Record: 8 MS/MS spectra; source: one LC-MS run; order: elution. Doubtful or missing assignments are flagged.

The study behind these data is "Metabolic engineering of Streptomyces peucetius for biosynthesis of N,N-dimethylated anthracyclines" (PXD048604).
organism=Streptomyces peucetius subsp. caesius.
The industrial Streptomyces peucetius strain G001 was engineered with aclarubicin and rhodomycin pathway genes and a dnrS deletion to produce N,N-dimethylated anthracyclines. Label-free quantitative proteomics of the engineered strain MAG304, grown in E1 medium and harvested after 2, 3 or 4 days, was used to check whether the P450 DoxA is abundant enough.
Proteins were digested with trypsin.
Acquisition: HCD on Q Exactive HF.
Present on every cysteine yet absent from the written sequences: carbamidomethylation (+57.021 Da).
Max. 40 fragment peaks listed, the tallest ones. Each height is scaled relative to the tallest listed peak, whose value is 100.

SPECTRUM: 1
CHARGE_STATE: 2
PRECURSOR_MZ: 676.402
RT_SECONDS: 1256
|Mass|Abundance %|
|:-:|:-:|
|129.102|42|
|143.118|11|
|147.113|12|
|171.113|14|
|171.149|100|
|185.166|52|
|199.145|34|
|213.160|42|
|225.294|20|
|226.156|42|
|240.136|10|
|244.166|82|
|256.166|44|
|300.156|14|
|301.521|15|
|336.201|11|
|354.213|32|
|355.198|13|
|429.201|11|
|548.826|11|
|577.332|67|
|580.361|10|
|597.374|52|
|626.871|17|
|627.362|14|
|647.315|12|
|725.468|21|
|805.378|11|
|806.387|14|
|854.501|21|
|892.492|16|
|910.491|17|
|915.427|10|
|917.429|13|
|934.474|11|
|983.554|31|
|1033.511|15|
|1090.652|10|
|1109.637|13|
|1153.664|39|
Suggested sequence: VVGLEEKPKQPK
ID confidence: 0.99
Also possible: none in contention
Modified residues: none | Calculated monoisotopic mass: 1350.7871 Da
Peaks accounted for: 129.102 -> y1-H2O, 143.118 -> int GL-CO, 147.113 -> y1, 171.113 -> int GL, 171.149 -> a2, 199.145 -> b2, 226.156 -> y2-H2O, 244.166 -> y2, 256.166 -> b3, 300.156 -> int GLE, 354.213 -> y3-H2O, 355.198 -> y3-NH3, 429.201 -> int GLEE, 548.826 -> y9(2+), 577.332 -> y10(2+), 597.374 -> y5, 626.871 -> y11(2+), 725.468 -> y6, 854.501 -> y7, 983.554 -> y8, 1153.664 -> y10

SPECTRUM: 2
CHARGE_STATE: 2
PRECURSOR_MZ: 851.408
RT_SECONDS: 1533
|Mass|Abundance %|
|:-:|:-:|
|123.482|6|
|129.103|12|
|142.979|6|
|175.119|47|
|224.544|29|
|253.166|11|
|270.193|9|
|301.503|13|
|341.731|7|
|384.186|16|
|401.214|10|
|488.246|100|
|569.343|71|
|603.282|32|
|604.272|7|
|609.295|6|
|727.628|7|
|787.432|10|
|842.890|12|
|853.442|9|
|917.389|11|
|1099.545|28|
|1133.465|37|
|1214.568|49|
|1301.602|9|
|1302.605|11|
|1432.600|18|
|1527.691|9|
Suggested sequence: LRALDSEGAADDSPER
ID confidence: 0.90
Also possible: none in contention
Modified residues: none | Calculated monoisotopic mass: 1700.7966 Da
Peaks accounted for: 175.119 -> y1, 253.166 -> b2-NH3, 270.193 -> b2, 384.186 -> y3-NH3, 401.214 -> y3, 488.246 -> y4, 569.343 -> b5, 603.282 -> y5, 842.890 -> prec-NH3(2+), 917.389 -> y9, 1099.545 -> b11, 1133.465 -> y11, 1214.568 -> b12, 1301.602 -> b13, 1302.605 -> b13 13C, 1432.600 -> y14, 1527.691 -> b15

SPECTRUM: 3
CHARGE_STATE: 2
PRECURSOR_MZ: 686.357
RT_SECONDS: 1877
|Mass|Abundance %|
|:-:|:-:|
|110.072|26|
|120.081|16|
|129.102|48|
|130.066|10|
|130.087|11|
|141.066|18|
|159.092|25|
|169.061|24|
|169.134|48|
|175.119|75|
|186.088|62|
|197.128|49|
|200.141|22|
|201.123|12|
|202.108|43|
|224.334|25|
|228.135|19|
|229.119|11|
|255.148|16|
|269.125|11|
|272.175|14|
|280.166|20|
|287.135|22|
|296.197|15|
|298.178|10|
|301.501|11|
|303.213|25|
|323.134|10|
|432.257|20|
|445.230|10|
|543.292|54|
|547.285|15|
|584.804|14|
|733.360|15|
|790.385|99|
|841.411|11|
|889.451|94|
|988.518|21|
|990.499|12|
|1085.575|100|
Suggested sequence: ANTPVVGWDEKR
ID confidence: 0.99
Also possible: none in contention
Modified residues: none | Calculated monoisotopic mass: 1370.6943 Da
Peaks accounted for: 159.092 -> imm(W), 169.061 -> b2-NH3, 169.134 -> int PV-CO, 175.119 -> y1, 186.088 -> b2, 197.128 -> int PV, 269.125 -> b3-H2O, 280.166 -> int TPV-H2O, 287.135 -> b3, 296.197 -> int PVV, 298.178 -> int TPV, 303.213 -> y2, 432.257 -> y3, 445.230 -> y7(2+), 543.292 -> y9(2+), 547.285 -> y4, 584.804 -> y10-H2O(2+), 733.360 -> y5, 790.385 -> y6, 889.451 -> y7, 988.518 -> y8, 1085.575 -> y9

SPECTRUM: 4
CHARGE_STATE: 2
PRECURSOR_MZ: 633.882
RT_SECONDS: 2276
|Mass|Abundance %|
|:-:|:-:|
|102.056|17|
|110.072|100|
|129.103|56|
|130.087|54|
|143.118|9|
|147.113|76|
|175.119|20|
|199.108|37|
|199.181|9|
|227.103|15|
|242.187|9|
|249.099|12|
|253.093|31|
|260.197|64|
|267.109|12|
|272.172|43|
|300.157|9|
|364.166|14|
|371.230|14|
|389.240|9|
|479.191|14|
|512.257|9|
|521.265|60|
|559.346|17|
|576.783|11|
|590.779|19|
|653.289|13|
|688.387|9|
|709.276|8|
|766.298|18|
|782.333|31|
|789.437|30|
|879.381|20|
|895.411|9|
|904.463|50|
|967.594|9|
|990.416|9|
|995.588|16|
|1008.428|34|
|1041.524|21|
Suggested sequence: LLEAVIAREPR
ID confidence: 0.60
Also possible: none in contention
Peaks accounted for: 102.056 -> imm(E), 175.119 -> y1, 199.181 -> a2, 272.172 -> y2, 967.594 -> a9, 995.588 -> b9

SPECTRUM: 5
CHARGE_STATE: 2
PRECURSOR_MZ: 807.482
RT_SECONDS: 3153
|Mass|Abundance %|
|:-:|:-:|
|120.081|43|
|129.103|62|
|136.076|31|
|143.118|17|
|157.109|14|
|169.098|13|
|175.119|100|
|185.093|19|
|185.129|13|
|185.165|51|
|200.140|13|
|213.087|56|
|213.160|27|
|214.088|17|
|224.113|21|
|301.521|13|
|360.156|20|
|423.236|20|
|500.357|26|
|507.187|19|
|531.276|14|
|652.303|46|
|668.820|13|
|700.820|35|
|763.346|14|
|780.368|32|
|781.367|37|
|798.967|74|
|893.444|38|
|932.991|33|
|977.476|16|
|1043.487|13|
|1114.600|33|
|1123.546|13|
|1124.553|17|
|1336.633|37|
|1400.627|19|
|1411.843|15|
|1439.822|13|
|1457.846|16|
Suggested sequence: RFGGQVVLAGEILVR
ID confidence: 0.60
Also possible: none in contention
Peaks accounted for: 120.081 -> imm(F), 157.109 -> y1-H2O, 175.119 -> y1, 500.357 -> y4, 798.967 -> prec-NH3(2+), 1114.600 -> b11, 1411.843 -> a14, 1439.822 -> b14, 1457.846 -> y14
Probably mixed in: VIPDFM(+15.99)LQGGDFTR/2 at m/z 806.40, with 213.160 -> b2, 423.236 -> y3, 652.303 -> y6, 780.368 -> y7, 893.444 -> y8

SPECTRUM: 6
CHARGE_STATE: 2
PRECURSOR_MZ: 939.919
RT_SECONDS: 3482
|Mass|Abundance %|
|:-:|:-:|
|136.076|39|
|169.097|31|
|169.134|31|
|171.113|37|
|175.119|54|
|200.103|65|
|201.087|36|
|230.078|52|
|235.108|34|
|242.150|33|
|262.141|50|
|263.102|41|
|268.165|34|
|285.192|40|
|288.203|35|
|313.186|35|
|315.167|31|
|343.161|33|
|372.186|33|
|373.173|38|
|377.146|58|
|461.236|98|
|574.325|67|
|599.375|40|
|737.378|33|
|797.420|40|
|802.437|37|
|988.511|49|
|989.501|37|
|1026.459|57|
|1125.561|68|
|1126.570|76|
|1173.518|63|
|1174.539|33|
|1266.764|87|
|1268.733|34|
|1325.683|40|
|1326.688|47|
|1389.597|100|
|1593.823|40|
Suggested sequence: FDGGISEFCEYLAQDK
ID confidence: 0.99
Also possible: none in contention
Modified residues: only the fixed ones | Calculated monoisotopic mass: 1877.8142 Da
Peaks accounted for: 136.076 -> imm(Y), 230.078 -> int DGG, 235.108 -> a2, 262.141 -> y2, 263.102 -> b2, 315.167 -> int GGIS, 343.161 -> int DGGI, 372.186 -> y3-H2O, 373.173 -> y3-NH3, 377.146 -> b4, 461.236 -> y4, 574.325 -> y5, 737.378 -> y6, 1026.459 -> y8, 1173.518 -> y9, 1389.597 -> y11
Probably mixed in: AGALYAEELMSSPAVTVHADATIAEAAR/3 at m/z 939.14, with 175.119 -> y1, 200.103 -> b3, 313.186 -> b4, 802.437 -> y8, 988.511 -> y10, 1125.561 -> y11, 1325.683 -> y13

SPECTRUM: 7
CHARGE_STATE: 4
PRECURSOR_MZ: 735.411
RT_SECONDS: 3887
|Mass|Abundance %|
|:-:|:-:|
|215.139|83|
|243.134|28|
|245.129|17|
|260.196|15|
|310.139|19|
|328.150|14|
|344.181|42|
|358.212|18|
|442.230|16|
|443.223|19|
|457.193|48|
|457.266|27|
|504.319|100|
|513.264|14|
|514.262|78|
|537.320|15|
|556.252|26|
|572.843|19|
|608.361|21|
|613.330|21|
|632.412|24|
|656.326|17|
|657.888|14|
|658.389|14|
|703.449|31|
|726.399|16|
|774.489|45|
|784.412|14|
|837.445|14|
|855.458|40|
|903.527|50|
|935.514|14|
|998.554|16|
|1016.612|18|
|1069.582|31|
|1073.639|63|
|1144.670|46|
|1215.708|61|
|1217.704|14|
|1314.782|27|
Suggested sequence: TIELVKGGAEAPTEEVVAAGLEAAKPFIK
ID confidence: 0.99
Also possible: none in contention
Modified residues: none | Calculated monoisotopic mass: 2937.6063 Da
Peaks accounted for: 215.139 -> b2, 243.134 -> int IE, 245.129 -> int PF, 260.196 -> y2, 310.139 -> int PTE-H2O, 328.150 -> int PTE, 344.181 -> b3, 358.212 -> int PFI, 457.193 -> int PTEE, 457.266 -> b4, 504.319 -> y4, 537.320 -> y10(2+), 572.843 -> y11(2+), 608.361 -> y12(2+), 632.412 -> y5, 657.888 -> y13(2+), 658.389 -> y13(2+) 13C, 703.449 -> y6, 774.489 -> y7, 903.527 -> y8, 935.514 -> y18(2+), 998.554 -> b10, 1016.612 -> y9, 1069.582 -> b11, 1073.639 -> y10, 1144.670 -> y11, 1215.708 -> y12, 1314.782 -> y13

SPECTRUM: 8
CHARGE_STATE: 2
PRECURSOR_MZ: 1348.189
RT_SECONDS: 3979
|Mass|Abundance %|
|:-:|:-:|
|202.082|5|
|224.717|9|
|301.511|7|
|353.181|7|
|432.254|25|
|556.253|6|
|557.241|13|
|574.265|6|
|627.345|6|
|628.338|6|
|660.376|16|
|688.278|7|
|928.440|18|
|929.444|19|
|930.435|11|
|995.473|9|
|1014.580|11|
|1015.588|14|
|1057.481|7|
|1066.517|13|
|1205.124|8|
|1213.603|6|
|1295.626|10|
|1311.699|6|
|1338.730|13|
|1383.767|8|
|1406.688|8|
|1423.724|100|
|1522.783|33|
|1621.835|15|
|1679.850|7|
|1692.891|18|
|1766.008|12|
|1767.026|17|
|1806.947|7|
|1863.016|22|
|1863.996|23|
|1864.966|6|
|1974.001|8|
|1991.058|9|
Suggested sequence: SNLGMAMQGLAVVPLFAGYDIDREK
ID confidence: 0.99
Also possible: none in contention
Modified residues: none | Calculated monoisotopic mass: 2694.3509 Da
Peaks accounted for: 202.082 -> b2, 432.254 -> y3, 556.253 -> b6-H2O, 557.241 -> b6-NH3, 574.265 -> b6, 660.376 -> y5, 688.278 -> b7-NH3, 995.473 -> y8, 1057.481 -> b11-NH3, 1066.517 -> y9, 1213.603 -> y10, 1406.688 -> y12-NH3, 1423.724 -> y12, 1522.783 -> y13, 1621.835 -> y14, 1692.891 -> y15, 1863.016 -> y17, 1974.001 -> y18-NH3, 1991.058 -> y18